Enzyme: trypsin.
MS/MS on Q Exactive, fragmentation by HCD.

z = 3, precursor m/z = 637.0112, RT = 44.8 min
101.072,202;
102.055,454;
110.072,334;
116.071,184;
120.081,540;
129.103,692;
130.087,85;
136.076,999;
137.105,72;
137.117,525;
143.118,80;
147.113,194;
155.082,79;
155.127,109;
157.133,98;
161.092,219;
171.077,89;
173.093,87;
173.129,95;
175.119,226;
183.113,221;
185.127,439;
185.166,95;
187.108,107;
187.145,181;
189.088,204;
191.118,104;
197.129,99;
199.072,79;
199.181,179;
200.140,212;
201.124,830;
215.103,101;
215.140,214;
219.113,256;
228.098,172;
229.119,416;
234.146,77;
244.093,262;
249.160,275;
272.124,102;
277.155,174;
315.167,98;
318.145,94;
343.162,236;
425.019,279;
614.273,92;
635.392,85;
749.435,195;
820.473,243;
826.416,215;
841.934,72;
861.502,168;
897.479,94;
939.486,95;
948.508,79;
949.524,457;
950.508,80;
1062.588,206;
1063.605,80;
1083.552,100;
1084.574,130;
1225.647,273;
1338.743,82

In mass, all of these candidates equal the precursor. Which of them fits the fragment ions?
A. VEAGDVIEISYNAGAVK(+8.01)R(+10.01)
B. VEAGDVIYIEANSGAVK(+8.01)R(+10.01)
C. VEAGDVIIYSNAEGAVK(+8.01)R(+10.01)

(B)

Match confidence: confident, 99%
Annotation:
y1+ 185.127
y6+ 635.392
y7+ 749.435
y8+ 820.473
y9+ 949.524
y10+ 1062.588
y11+ 1225.647
y12+ 1338.743
b2+ 229.119
a2+ 201.124
int(AGD) 244.093
int(GDV) 272.124
int(SGAV) 315.167
int(AGDV) 343.162
E immonium 102.055
Y immonium 136.076